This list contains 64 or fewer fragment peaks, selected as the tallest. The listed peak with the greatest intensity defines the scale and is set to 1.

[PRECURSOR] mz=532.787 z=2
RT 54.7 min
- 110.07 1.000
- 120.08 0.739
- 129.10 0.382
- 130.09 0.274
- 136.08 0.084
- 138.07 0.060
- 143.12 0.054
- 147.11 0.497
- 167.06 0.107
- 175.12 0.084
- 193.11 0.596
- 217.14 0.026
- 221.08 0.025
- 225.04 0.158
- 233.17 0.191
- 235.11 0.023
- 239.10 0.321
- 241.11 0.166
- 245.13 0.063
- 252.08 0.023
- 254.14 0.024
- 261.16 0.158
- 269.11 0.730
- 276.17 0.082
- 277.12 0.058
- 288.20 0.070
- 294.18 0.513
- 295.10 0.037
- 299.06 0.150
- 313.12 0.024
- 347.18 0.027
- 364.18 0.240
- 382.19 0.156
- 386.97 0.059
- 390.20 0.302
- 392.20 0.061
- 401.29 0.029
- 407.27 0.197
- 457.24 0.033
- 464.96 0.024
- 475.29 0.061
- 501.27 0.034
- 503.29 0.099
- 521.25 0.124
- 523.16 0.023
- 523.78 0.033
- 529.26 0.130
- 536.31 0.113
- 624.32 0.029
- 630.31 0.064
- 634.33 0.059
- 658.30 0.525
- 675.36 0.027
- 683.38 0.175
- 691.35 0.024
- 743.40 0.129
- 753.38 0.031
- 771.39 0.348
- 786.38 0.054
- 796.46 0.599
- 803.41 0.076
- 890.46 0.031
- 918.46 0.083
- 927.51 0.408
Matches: {"HMLFELFK": "almost certain"}
Mods: none | Calculated monoisotopic mass: 1063.5525 Da | Backbone bonds with an ion: 7 of 7 | Precursor neutral mass: 1063.559 Da
Fragment annotation:
110.07 → imm H
120.08 → imm F
129.10 → y1-H2O
130.09 → y1-NH3
147.11 → y1
217.14 → int ML-CO
233.17 → int LF-CO
241.11 → a2
245.13 → int ML
261.16 → int LF
269.11 → b2
276.17 → y2-H2O
277.12 → int FE
294.18 → y2
364.18 → b3-H2O
382.19 → b3
390.20 → int LFE
392.20 → int MLF
407.27 → y3
501.27 → a4
503.29 → int LFEL
521.25 → int MLFE
523.78 → parent-H2O^2+
529.26 → b4
536.31 → y4
630.31 → a5
658.30 → b5
683.38 → y5
743.40 → a6
753.38 → b6-H2O
771.39 → b6
796.46 → y6
918.46 → b7
927.51 → y7

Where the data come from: The specimen is from Homo sapiens. Peptides were fragmented with HCD.